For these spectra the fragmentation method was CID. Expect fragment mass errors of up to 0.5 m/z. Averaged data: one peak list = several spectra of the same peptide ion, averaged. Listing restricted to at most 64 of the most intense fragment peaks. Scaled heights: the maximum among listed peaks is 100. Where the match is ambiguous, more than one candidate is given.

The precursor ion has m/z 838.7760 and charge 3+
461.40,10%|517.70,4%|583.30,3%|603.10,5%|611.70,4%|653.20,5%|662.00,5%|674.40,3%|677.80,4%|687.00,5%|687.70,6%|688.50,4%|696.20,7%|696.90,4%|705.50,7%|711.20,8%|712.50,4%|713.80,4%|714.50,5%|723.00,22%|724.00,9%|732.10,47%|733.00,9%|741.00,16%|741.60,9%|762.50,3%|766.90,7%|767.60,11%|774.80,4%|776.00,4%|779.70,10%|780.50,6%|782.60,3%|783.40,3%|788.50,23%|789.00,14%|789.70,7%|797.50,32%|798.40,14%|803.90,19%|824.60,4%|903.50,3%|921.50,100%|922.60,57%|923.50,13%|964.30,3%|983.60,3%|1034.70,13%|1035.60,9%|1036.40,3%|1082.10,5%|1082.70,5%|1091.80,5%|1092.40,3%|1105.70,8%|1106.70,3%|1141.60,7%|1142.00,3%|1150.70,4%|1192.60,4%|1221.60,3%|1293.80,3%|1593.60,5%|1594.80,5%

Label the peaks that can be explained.
583.30 = y5, 824.60 = y8 +IGA, 921.50 = y9 +P, 461.40 = y9 2+, 1034.70 = y10 +I, 1105.70 = y11 +A, 1192.60 = y12 +S, 1293.80 = y13 +T, 766.90 = y16 2+ +PAA, 1082.10 = y22 2+, 1221.60 = b12, 662.00 = b13 2+ +T, 705.50 = b14 2+ +S, 741.00 = b15 2+ +A, 797.50 = b16 2+ +I, 1091.80 = b22 2+, 903.50 = y9-H2O, 732.10 = b15-H2O 2+, 788.50 = b16-H2O 2+, 922.60 = y9 M+1, 1035.60 = y10 M+1, 1106.70 = y11 M+1

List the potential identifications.
  TIHTC(cam)NAPSPAATSAIPIGAHIVSK | very high